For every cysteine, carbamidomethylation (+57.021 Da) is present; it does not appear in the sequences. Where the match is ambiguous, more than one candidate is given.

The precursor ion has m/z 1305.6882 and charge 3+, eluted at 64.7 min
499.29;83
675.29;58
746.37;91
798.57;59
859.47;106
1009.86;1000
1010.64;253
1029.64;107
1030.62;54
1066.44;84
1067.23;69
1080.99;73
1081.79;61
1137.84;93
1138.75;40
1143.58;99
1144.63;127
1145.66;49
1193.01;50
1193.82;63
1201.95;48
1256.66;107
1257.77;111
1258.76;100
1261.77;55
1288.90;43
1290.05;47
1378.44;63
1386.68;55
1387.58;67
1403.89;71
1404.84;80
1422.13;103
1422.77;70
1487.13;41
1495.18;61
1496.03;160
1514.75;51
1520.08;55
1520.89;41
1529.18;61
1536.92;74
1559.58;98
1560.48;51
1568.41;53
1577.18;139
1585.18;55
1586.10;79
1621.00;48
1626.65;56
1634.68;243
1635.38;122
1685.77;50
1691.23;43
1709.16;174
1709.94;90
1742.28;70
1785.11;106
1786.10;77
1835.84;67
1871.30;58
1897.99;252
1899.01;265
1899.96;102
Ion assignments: none made
Proposed sequence: no reliable match
Precursor neutral mass: 3914.043 Da

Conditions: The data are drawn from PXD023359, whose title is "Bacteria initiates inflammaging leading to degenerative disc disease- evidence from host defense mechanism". The sample is from Homo sapiens. The study asks whether bacteria trigger innate immune stimulation and inflammaging that lead to degenerative disc disease. It compares the proteomes of nucleus pulposus tissue from normal discs of brain-dead organ donors with herniated discs from microdiscectomy and degenerated discs from spinal fusion. Recorded for this sample: clinical group: herniated disc. The sample was digested using trypsin. MS2 spectra: CID, acquired on LTQ Orbitrap Velos. Fragments were measured at unit resolution, so match them within 0.5 m/z.